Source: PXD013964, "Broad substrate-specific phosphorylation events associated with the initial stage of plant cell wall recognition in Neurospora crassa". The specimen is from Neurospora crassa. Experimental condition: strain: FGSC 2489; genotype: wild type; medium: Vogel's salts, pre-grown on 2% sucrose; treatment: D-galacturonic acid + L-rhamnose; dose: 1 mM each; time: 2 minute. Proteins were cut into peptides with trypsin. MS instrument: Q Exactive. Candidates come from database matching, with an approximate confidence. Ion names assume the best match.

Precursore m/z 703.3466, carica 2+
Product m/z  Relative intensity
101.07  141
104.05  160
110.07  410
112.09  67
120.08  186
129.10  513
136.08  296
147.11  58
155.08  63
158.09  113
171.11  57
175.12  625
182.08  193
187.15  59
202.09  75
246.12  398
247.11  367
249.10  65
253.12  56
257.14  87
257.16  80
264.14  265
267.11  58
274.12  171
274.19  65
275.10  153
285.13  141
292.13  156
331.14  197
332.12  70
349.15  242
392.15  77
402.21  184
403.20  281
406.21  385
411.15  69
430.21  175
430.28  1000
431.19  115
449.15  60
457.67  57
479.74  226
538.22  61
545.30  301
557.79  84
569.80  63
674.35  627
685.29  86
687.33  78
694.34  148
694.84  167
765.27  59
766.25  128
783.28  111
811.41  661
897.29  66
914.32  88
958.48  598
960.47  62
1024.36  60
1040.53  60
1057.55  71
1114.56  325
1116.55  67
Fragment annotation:
- 175.12: y1+
- 274.19: y2+
- 430.28: y4+
- 545.30: y5+
- 674.35: y6+
- 811.41: y7+
- 406.21: y7++
- 958.48: y8+
- 479.74: y8++
- 1057.55: y9+
- 1114.56: y10+
- 557.79: y10++
- 292.13: b2+
- 349.15: b3+
- 158.09: y1-NH3+
- 257.16: y2-NH3+
- 274.12: b2-H2O+
- 275.10: b2-NH3+
- 331.14: b3-H2O+
- 332.12: b3-NH3+
- 430.21: b4-H2O+
- 101.07: a1+
- 264.14: a2+
- 694.34: parent-H2O++
- 694.84: parent-NH3++
- 249.10: HE-H2O internal
- 257.14: FH-CO internal
- 267.11: HE internal
- 285.13: FH internal
- 110.07: imm(H)
- 112.09: imm(R-NH3)
- 120.08: imm(F)
- 136.08: imm(Y)
Call: QYGVFHEDGVVR
P(correct): 99%
Modifications: none | Monoisotopic mass: 1404.6786 Da | Mass error: +0.0 ppm | Intensity explained: 69% | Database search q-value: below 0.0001 | Residues the ladder does not order: Q1-Y2, G9-V10